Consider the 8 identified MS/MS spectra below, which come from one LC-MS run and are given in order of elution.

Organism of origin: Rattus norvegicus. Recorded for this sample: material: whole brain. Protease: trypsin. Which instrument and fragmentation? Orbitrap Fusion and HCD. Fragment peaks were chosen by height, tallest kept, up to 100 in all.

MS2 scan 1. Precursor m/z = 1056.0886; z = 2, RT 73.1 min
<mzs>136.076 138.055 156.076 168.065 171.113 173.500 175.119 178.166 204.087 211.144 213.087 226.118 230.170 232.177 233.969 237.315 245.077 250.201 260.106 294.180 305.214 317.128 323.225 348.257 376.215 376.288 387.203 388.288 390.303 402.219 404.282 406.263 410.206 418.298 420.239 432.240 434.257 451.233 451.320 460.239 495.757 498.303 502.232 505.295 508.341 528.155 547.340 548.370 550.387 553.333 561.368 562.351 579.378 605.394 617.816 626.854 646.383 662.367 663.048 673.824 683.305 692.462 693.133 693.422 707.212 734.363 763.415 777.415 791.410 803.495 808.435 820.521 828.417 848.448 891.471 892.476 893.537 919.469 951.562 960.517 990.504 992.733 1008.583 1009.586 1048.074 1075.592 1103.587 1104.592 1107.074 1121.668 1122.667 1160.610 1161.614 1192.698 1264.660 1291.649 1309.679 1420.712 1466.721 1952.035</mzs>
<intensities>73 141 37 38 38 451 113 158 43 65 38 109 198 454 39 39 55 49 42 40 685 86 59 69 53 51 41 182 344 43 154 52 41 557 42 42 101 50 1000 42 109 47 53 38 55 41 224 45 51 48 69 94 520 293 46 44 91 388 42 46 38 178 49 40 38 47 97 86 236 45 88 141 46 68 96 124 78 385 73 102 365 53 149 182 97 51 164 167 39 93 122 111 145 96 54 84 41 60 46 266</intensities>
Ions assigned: [(451.320, "y1 +K(+304.21)"), (579.378, "y2 +Q"), (692.462, "y3 +L"), (820.521, "y4 +Q"), (951.562, "y5 +M"), (1008.583, "y6 +G"), (1121.668, "y7 +L"), (1192.698, "y8 +A"), (418.298, "b1 +(+304.21)-I"), (547.340, "b2 +E"), (662.367, "b3 +D"), (791.410, "b4 +E"), (919.469, "b5 +Q"), (990.504, "b6 +A"), (1103.587, "b7 +L"), (1160.610, "b8 +G"), (1291.649, "b9 +M"), (561.368, "y2-H2O"), (562.351, "y2-NH3"), (803.495, "y4-NH3"), (390.303, "a1"), (763.415, "a4"), (891.471, "a5"), (1075.592, "a7"), (171.113, "internal LG"), (245.077, "internal ED"), (260.106, "internal MQ"), (317.128, "internal GMQ"), (305.214, "tag ion"), (1009.586, "y6 isotope"), (1104.592, "b7 isotope"), (1122.667, "y7 isotope"), (1161.614, "b8 isotope")]
Putative peptide: (+304.21)-IEDEQALGMQLQK(+304.21), very strong
Residues whose order the peaks leave open: none

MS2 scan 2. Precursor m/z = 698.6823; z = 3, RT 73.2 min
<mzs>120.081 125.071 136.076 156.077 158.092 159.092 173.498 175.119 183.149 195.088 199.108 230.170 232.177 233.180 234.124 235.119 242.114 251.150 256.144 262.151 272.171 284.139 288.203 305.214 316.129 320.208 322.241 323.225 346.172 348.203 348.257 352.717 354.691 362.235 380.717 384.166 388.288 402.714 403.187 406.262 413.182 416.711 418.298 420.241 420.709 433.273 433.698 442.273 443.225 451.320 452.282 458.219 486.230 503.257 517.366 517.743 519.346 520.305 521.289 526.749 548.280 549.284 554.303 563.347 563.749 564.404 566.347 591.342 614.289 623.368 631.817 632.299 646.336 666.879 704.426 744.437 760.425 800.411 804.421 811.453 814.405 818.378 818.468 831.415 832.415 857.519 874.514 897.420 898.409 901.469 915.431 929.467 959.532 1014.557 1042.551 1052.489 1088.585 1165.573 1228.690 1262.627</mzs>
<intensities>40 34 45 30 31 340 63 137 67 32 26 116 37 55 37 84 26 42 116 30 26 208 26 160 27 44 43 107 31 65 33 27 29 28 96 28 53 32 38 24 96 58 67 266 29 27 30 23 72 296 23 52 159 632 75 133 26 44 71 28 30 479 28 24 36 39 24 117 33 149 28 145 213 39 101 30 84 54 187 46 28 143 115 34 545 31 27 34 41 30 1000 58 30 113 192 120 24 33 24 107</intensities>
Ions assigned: [(175.119, "y1 +R"), (262.151, "y2 +S"), (503.257, "y5 +PGS"), (632.299, "y6 +E"), (818.378, "y7 +W"), (915.431, "y8 +P"), (458.219, "y8(2+)"), (1052.489, "y9 +H"), (526.749, "y9(2+)"), (1165.573, "y10 +L"), (1262.627, "y11 +P"), (631.817, "y11(2+)"), (420.241, "b1 +(+304.21)-D"), (549.284, "b2 +E"), (646.336, "b3 +P"), (832.415, "b4 +W"), (929.467, "b5 +P"), (1042.551, "b6 +L"), (158.092, "y1-NH3"), (486.230, "y5-NH3"), (614.289, "y6-H2O"), (897.420, "y8-H2O"), (898.409, "y8-NH3"), (517.743, "y9-H2O(2+)"), (814.405, "b4-H2O"), (521.289, "a2"), (804.421, "a4"), (901.469, "a5"), (1014.557, "a6"), (235.119, "internal HP"), (242.114, "internal PGS"), (251.150, "internal LH"), (256.144, "internal PW-CO"), (284.139, "internal PW"), (316.129, "internal WE"), (348.203, "internal PLH"), (413.182, "internal EPW"), (159.092, "immonium W"), (305.214, "tag ion")]
Putative peptide: (+304.21)-DEPWPLHPWEPGSSR, very strong
Residues whose order the peaks leave open: P11-S13

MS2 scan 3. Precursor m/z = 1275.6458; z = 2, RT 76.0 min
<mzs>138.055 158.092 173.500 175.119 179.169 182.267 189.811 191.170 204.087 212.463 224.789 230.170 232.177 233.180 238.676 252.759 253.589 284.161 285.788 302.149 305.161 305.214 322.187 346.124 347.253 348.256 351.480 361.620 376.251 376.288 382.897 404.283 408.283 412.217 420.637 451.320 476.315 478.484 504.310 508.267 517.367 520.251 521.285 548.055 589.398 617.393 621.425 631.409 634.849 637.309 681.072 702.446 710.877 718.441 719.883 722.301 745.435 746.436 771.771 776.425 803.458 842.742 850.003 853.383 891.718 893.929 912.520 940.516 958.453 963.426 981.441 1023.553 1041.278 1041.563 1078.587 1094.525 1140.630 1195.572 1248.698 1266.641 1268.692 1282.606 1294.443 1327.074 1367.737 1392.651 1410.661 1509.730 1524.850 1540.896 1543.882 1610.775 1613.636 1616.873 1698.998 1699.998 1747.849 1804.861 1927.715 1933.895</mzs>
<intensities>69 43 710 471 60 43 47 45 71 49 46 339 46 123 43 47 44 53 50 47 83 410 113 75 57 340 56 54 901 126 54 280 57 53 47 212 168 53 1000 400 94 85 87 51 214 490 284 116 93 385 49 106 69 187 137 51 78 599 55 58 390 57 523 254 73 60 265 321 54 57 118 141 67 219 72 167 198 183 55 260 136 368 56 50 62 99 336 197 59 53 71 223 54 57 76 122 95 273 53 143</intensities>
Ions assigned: [(175.119, "y1 +R"), (322.187, "y2 +F"), (508.267, "y3 +W"), (637.309, "y4 +E"), (853.383, "y6 +SE"), (981.441, "y7 +Q"), (1094.525, "y8 +L"), (1195.572, "y9 +T"), (1282.606, "y10 +S"), (1410.661, "y11 +Q"), (1509.730, "y12 +V"), (1610.775, "y13 +T"), (1747.849, "y14 +H"), (1804.861, "y15 +G"), (1933.895, "y16 +E"), (376.251, "b1 +(+304.21)-A"), (504.310, "b2 +Q"), (617.393, "b3 +L"), (746.436, "b4 +E"), (803.458, "b5 +G"), (940.516, "b6 +H"), (1041.563, "b7 +T"), (1140.630, "b8 +V"), (1268.692, "b9 +Q"), (634.849, "b9(2+)"), (158.092, "y1-NH3"), (305.161, "y2-NH3"), (963.426, "y7-H2O"), (1392.651, "y11-H2O"), (893.929, "y15-H2O(2+)"), (958.453, "y16-H2O(2+)"), (1023.553, "b7-H2O"), (719.883, "b11-H2O(2+)"), (776.425, "b12-H2O(2+)"), (348.256, "a1"), (476.315, "a2"), (589.398, "a3"), (718.441, "a4"), (912.520, "a6"), (1266.641, "p-H2O(2+)"), (346.124, "internal SEE"), (305.214, "tag ion")]
Putative peptide: (+304.21)-AQLEGHTVQSTLQSEEWFR, very strong
Residues whose order the peaks leave open: S14-E15

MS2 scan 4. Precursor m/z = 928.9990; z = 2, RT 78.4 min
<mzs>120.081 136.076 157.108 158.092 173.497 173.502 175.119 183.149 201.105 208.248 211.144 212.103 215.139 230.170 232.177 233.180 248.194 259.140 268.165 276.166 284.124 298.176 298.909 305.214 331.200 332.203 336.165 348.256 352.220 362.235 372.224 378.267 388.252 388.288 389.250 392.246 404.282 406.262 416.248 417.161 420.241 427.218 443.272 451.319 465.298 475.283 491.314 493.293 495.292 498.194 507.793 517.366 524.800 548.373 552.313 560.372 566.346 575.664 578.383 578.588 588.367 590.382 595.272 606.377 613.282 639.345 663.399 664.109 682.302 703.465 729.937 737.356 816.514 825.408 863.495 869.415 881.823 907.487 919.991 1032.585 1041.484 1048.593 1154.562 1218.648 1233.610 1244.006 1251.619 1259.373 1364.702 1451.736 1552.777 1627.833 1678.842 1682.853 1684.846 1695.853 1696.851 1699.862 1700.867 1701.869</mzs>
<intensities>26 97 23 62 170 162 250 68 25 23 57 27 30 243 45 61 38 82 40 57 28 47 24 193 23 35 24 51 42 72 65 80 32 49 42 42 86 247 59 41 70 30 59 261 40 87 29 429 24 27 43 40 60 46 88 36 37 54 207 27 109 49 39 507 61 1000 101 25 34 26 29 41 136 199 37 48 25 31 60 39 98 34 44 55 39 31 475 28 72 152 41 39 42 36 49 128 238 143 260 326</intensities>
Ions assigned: [(175.119, "y1 +R"), (276.166, "y2 +T"), (389.250, "y3 +L"), (552.313, "y4 +Y"), (639.345, "y5 +S"), (825.408, "y7 +AD"), (1041.484, "y9 +SE"), (1154.562, "y10 +I"), (1251.619, "y11 +P"), (1364.702, "y12 +L"), (1451.736, "y13 +S"), (406.262, "b1 +(+304.21)-T"), (493.293, "b2 +S"), (606.377, "b3 +L"), (816.514, "b5 +PI"), (1032.585, "b7 +SE"), (1218.648, "b9 +AD"), (157.108, "y1-H2O"), (158.092, "y1-NH3"), (259.140, "y2-NH3"), (372.224, "y3-NH3"), (1233.610, "y11-H2O"), (475.283, "b2-H2O"), (588.367, "b3-H2O"), (378.267, "a1"), (465.298, "a2"), (578.383, "a3"), (919.991, "p-H2O(2+)"), (183.149, "internal LP-CO"), (211.144, "internal LP"), (215.139, "internal LT"), (298.176, "internal SLP"), (427.218, "internal PISE"), (613.282, "internal PISEAD"), (136.076, "immonium Y"), (305.214, "tag ion")]
Putative peptide: (+304.21)-TSLPISEADSYLTR, very strong
Residues whose order the peaks leave open: S6-E7, A8-D9

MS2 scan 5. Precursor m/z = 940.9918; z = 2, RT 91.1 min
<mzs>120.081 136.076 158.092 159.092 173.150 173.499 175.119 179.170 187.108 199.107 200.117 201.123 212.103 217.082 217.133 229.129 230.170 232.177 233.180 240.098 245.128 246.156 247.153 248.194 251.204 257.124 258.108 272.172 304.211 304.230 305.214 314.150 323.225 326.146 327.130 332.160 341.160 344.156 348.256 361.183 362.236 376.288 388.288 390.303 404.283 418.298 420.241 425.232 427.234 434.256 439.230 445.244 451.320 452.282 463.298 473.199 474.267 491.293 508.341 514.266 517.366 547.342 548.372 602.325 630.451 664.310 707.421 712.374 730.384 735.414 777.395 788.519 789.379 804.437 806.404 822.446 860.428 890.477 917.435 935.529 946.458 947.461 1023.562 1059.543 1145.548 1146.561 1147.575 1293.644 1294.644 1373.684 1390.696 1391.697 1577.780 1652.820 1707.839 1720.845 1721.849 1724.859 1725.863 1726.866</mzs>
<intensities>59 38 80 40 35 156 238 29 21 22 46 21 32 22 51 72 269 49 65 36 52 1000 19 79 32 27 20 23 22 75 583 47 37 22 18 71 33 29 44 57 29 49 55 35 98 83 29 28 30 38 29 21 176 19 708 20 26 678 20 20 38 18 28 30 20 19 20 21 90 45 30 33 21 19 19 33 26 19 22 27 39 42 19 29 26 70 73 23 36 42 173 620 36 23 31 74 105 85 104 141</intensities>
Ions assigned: [(175.119, "y1 +R"), (246.156, "y2 +A"), (361.183, "y3 +D"), (474.267, "y4 +L"), (602.325, "y5 +Q"), (730.384, "y6 +Q"), (946.458, "y8 +SE"), (1059.543, "y9 +L"), (1293.644, "y11 +FS"), (1390.696, "y12 +P"), (491.293, "b1 +(+304.21)-W"), (735.414, "b3 +PF"), (822.446, "b4 +S"), (935.529, "b5 +L"), (158.092, "y1-NH3"), (229.129, "y2-NH3"), (344.156, "y3-NH3"), (712.374, "y6-H2O"), (804.437, "b4-H2O"), (463.298, "a1"), (707.421, "a3"), (201.123, "internal SL"), (217.082, "internal SE"), (217.133, "internal PF-CO"), (240.098, "internal EQ-H2O"), (245.128, "internal PF"), (257.124, "internal QQ"), (258.108, "internal EQ"), (314.150, "internal PFS-H2O"), (332.160, "internal PFS"), (445.244, "internal PFSL"), (473.199, "internal SEQQ"), (120.081, "immonium F"), (159.092, "immonium W"), (305.214, "tag ion"), (947.461, "y8 isotope"), (1294.644, "y11 isotope")]
Putative peptide: (+304.21)-WPFSLSEQQLDAR, very strong
Residues whose order the peaks leave open: S6-E7

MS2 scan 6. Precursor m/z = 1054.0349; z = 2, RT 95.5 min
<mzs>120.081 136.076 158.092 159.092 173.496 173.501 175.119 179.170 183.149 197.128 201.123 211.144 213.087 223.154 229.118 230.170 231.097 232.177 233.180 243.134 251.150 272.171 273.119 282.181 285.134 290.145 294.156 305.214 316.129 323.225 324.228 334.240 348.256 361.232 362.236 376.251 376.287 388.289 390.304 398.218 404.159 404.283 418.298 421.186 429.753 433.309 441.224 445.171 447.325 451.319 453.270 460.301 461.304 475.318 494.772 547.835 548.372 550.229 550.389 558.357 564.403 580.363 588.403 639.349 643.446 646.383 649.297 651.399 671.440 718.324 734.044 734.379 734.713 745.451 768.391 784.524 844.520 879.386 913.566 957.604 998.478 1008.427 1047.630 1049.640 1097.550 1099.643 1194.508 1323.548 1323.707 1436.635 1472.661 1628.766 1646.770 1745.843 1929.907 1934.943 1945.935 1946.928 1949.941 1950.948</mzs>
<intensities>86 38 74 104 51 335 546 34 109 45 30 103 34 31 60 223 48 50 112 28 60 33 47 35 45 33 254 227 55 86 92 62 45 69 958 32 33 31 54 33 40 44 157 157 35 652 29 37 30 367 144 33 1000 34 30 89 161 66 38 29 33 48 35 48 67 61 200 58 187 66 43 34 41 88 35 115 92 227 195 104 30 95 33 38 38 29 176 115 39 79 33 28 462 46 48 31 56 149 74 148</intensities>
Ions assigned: [(175.119, "y1 +R"), (290.145, "y2 +D"), (421.186, "y3 +M"), (550.229, "y4 +E"), (649.297, "y5 +V"), (879.386, "y7 +TE"), (1008.427, "y8 +E"), (1194.508, "y9 +W"), (1323.548, "y10 +E"), (1436.635, "y11 +L"), (1646.770, "y13 +PL"), (1745.843, "y14 +V"), (362.236, "b1 +(+304.21)-G"), (461.304, "b2 +V"), (558.357, "b3 +P"), (671.440, "b4 +L"), (784.524, "b5 +L"), (913.566, "b6 +E"), (1099.643, "b7 +W"), (158.092, "y1-NH3"), (273.119, "y2-NH3"), (404.159, "y3-NH3"), (1628.766, "y13-H2O"), (334.240, "a1"), (433.309, "a2"), (643.446, "a4"), (183.149, "internal PL-CO"), (197.128, "internal VP"), (201.123, "internal EV-CO"), (211.144, "internal PL"), (213.087, "internal ET-H2O"), (229.118, "internal EV"), (231.097, "internal ET"), (243.134, "internal LE"), (316.129, "internal EW"), (324.228, "internal PLL"), (445.171, "internal EWE"), (453.270, "internal PLLE"), (639.349, "internal PLLEW"), (768.391, "internal PLLEWE"), (159.092, "immonium W"), (305.214, "tag ion")]
Putative peptide: (+304.21)-GVPLLEWETEVEMDR, very strong
Residues whose order the peaks leave open: T9-E10

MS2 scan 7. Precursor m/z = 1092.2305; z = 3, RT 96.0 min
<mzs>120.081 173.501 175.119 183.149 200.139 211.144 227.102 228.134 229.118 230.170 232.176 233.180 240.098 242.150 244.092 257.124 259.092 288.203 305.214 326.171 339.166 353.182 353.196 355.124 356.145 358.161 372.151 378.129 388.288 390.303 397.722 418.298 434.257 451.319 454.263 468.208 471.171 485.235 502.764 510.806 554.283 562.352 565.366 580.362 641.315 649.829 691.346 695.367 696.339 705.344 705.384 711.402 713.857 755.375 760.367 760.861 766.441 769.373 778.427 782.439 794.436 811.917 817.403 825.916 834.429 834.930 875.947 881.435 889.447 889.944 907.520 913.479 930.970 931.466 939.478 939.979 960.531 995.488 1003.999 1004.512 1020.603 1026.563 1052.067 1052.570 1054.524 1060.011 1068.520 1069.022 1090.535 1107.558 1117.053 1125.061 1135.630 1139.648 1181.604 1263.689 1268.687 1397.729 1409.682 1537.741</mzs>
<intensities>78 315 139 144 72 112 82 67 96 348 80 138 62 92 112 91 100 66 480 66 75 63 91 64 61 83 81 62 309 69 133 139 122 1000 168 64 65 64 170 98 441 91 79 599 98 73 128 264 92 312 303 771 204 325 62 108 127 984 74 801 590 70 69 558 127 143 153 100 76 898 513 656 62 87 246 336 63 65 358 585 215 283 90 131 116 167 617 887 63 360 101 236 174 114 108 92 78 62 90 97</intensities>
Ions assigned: [(451.319, "y1 +K(+304.21)"), (580.362, "y2 +E"), (711.402, "y3 +M"), (782.439, "y4 +A"), (913.479, "y5 +M"), (1026.563, "y6 +L"), (1139.648, "y7 +L"), (1268.687, "y8 +E"), (1397.729, "y9 +E"), (705.384, "b3 +(+304.21)-RED"), (353.196, "b3(2+)"), (1107.558, "b7"), (554.283, "b7(2+)"), (641.315, "b9(2+) +SS"), (1409.682, "b10 +Q"), (705.344, "b10(2+)"), (1537.741, "b11 +Q"), (769.373, "b11(2+)"), (825.916, "b12(2+) +L"), (889.944, "b13(2+) +Q"), (939.478, "b14(2+) +V"), (1003.999, "b15(2+) +E"), (1068.520, "b16(2+) +E"), (1125.061, "b17(2+) +L"), (1181.604, "b18(2+) +L"), (562.352, "y2-H2O"), (1090.535, "b7-NH3"), (696.339, "b10-H2O(2+)"), (760.367, "b11-H2O(2+)"), (760.861, "b11-NH3(2+)"), (817.403, "b12-NH3(2+)"), (881.435, "b13-NH3(2+)"), (930.970, "b14-NH3(2+)"), (995.488, "b15-NH3(2+)"), (1060.011, "b16-NH3(2+)"), (200.139, "internal QV-CO"), (228.134, "internal QV"), (229.118, "internal VE"), (242.150, "internal QL"), (257.124, "internal QQ"), (259.092, "internal EE"), (358.161, "internal VEE"), (305.214, "tag ion"), (931.466, "b14-NH3(2+) isotope"), (939.979, "b14(2+) isotope"), (1069.022, "b16(2+) isotope")]
Putative peptide: (+304.21)-REDSLSDSSQQLQVEELLMAMEK(+304.21), very strong
Residues whose order the peaks leave open: R1-D3, S4-D7

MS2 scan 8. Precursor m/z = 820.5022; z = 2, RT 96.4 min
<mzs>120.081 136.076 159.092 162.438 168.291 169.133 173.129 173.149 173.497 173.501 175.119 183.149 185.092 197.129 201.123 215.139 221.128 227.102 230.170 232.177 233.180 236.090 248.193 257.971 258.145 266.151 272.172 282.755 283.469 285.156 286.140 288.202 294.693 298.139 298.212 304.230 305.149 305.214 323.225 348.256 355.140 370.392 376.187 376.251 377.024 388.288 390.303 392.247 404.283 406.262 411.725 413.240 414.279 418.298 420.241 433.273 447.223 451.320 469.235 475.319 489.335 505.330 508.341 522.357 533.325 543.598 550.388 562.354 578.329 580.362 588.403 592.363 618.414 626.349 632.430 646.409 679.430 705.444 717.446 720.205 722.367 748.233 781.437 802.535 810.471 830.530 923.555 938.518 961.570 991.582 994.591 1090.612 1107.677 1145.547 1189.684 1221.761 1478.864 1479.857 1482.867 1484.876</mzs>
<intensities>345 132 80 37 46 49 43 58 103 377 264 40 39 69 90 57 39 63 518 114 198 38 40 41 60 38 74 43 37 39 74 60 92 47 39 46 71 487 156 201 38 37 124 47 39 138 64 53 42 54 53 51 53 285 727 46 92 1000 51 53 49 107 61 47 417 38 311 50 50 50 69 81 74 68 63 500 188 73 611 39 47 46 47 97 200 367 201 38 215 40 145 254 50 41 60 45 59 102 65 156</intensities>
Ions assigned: [(451.320, "y1 +K(+304.21)"), (550.388, "y2 +V"), (679.430, "y3 +E"), (810.471, "y4 +M"), (923.555, "y5 +L"), (994.591, "y6 +A"), (1107.677, "y7 +L"), (420.241, "b1 +(+304.21)-D"), (533.325, "b2 +I"), (646.409, "b3 +L"), (717.446, "b4 +A"), (830.530, "b5 +L"), (961.570, "b6 +M"), (1090.612, "b7 +E"), (1189.684, "b8 +V"), (392.247, "a1"), (505.330, "a2"), (618.414, "a3"), (802.535, "a5"), (298.212, "internal ILA"), (305.214, "tag ion")]
Putative peptide: (+304.21)-DILALMEVK(+304.21), very strong
Residues whose order the peaks leave open: none